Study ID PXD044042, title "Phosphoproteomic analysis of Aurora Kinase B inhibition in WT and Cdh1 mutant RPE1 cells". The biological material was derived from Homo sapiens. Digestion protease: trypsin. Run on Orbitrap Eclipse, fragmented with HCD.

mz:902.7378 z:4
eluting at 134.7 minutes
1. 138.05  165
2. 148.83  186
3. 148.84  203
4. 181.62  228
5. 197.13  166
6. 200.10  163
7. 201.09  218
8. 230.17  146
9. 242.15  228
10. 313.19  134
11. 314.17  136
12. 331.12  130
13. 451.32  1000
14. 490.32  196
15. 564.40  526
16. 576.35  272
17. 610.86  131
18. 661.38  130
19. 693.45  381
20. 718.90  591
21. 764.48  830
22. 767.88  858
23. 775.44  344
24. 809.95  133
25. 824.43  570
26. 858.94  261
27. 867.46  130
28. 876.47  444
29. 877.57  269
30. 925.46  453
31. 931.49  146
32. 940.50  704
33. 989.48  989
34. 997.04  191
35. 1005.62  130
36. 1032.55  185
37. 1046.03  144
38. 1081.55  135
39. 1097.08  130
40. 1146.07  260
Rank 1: (+304.21)-K(+304.21)LEGDS(+79.97)TDLSDQIAELQAQIAELK(+304.21) (confidence 95%); alternatively (+304.21)-K(+304.21)LEGDST(+79.97)DLSDQIAELQAQIAELK(+304.21) (confidence 5%)
Too few site-determining ions to place the modification firmly.
Modifications: a TMTpro tag on the N-terminus, a TMTpro tag on K1, phosphorylation on S6 and a TMTpro tag on K24
Mass error: +0.2 ppm
Backbone bonds with an ion: 15 of 23
Precursor neutral mass: 3606.922 Da
Residues the ladder does not order: K1-E3, G4-D5, S6-D8, S10-D11, L16-A18
What each peak is for the leading candidate:
| m/z | ion |
|---|---|
| 200.10 | internal QA |
| 201.09 | internal AE |
| 242.15 | internal QI |
| 313.19 | internal QIA |
| 314.17 | internal IAE |
| 331.12 | internal SDQ |
| 451.32 | y1 |
| 490.32 | b3++ |
| 564.40 | y2 |
| 576.35 | b5++ |
| 610.86 | b6-H3PO4++ |
| 661.38 | b7-H3PO4++ |
| 693.45 | y3 |
| 718.90 | b8-H3PO4++ |
| 764.48 | y4 |
| 767.88 | b8++ |
| 775.44 | b9-H3PO4++ |
| 824.43 | b9++ |
| 858.94 | b10-H2O++ |
| 876.47 | b11-H3PO4++ |
| 877.57 | y5 |
| 925.46 | b11++ |
| 940.50 | b12-H3PO4++ |
| 989.48 | b12++ |
| 997.04 | b13-H3PO4++ |
| 1005.62 | y6 |
| 1032.55 | b14-H3PO4++ |
| 1046.03 | b13++ |
| 1081.55 | b14++ |
| 1097.08 | b15-H3PO4++ |
| 1146.07 | b15++ |